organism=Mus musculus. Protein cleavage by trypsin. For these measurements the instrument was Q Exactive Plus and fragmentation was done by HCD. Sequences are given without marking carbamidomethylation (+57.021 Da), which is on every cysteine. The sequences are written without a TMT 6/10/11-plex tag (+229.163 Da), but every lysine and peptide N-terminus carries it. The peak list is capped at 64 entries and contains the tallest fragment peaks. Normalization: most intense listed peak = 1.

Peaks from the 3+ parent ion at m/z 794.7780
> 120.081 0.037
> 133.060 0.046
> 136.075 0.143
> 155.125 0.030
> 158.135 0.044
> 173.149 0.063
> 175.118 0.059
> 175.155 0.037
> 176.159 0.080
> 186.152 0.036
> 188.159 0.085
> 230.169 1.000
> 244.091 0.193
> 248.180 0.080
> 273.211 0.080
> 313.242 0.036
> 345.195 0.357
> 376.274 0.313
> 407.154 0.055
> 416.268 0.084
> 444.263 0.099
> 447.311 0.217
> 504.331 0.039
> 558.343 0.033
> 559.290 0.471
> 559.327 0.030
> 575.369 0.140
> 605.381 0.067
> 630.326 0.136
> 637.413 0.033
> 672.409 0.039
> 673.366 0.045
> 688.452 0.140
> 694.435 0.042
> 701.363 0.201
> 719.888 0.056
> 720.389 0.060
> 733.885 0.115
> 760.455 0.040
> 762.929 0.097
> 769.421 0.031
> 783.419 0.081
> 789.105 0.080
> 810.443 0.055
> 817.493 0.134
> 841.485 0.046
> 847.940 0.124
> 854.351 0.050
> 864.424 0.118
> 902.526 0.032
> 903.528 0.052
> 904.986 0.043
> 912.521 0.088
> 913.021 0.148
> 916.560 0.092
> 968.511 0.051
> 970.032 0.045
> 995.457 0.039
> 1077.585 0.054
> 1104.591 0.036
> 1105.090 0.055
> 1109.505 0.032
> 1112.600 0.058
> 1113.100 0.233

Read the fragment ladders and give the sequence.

The precursor's neutral mass is 2381.312 Da, given m/z 794.7780 and charge 3+.

y series | from C-terminus | start H2O + H+ (19.018):
y1 376.274: +357.256 = K(+229.16)
y2 447.311: +71.037 = A
y3 575.369: +128.058 = Q
y4 688.452: +113.083 = L/I
y5 817.493: +129.041 = E
y6 916.560: +99.067 = V
Between the last y ion and the whole peptide (MH+): 1465.76 = an unassigned stretch

b ions: N-terminus first, starting mass one proton (1.007):
b1 345.195: +344.188 = D with the terminal +229.16
b2 444.263: +99.068 = V
b3 559.290: +115.027 = D
b4 630.326: +71.036 = A
b5 701.363: +71.037 = A
b6 864.424: +163.061 = Y
b7 995.457: +131.033 = M
b8 1109.505: +114.048 = N

Across the two ladders, b 1109.505 to the complement of y 916.560: 357.26 = K(+229.16)

Spectrum assigned to DVDAAYMNKVELQAK (calc. 2381.323 Da). These steps cannot tell L from I.

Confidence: confident, 98%
Peak assignments:
m/z 136.075: imm(Y)
m/z 230.169: whole tag
m/z 345.195: b1
m/z 376.274: y1
m/z 416.268: a2
m/z 444.263: b2
m/z 447.311: y2
m/z 558.343: y3-NH3
m/z 559.290: b3
m/z 575.369: y3
m/z 630.326: b4
m/z 637.413: y7++
m/z 673.366: a5
m/z 688.452: y4
m/z 694.435: y8++
m/z 701.363: b5
m/z 733.885: b9++
m/z 783.419: b10++
m/z 789.105: precursor-NH3+++
m/z 817.493: y5
m/z 841.485: y10++
m/z 847.940: b11++
m/z 864.424: b6
m/z 912.521: y12++
m/z 913.021: y12++ isotope
m/z 916.560: y6
m/z 968.511: b13++
m/z 970.032: y13++
m/z 995.457: b7
m/z 1109.505: b8